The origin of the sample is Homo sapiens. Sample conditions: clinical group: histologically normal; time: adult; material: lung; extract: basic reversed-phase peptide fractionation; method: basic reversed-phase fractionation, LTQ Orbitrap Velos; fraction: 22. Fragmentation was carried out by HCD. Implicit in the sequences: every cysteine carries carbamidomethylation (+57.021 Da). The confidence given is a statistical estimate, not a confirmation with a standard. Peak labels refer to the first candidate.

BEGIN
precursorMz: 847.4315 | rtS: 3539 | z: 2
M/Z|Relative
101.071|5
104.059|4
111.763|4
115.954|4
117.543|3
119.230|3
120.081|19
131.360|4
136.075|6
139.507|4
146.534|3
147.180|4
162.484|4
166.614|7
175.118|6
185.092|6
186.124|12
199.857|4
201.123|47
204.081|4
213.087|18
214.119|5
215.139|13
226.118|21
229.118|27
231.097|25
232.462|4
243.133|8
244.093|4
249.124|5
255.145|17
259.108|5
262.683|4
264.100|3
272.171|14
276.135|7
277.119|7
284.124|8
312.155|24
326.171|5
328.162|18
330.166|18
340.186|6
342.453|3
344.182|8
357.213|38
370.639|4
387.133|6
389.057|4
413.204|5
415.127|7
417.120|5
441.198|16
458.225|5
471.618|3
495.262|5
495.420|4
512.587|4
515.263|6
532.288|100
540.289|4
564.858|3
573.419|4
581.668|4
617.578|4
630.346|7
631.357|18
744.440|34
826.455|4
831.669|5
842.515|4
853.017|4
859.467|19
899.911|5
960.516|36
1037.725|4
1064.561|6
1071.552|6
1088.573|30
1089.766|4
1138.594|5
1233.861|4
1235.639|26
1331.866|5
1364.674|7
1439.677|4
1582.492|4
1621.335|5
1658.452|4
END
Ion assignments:
- 175.12: y1+
- 272.17: y2+
- 532.29: y4+
- 631.36: y5+
- 744.44: y6+
- 859.47: y7+
- 960.52: y8+
- 1088.57: y9+
- 1235.64: y10+
- 1364.67: y11+
- 229.12: b2+
- 330.17: b3+
- 255.15: y2-NH3+
- 515.26: y4-NH3+
- 1071.55: y9-NH3+
- 312.16: b3-H2O+
- 441.20: b4-H2O+
- 201.12: a2+
- 213.09: internal-TE-H2O
- 215.14: internal-LT
- 231.10: internal-TE
- 249.12: internal-EF-CO
- 259.11: internal-EF-H2O
- 276.14: internal-FQ
- 277.12: internal-EF
- 326.17: internal-LTE-H2O
- 344.18: internal-LTE
- 458.23: internal-QTN(+0.98)L
- 101.07: Imm-Q
- 120.08: Imm-F
- 136.08: Imm-Y
Candidates, best first:
- DLTEFQTN(+0.98)LVPYPR: 0.99
PTMs: deamidation on N8
Elemental formula: C77H116N18O25
Bond coverage: 11 of 13
Observed mass: 1692.848 Da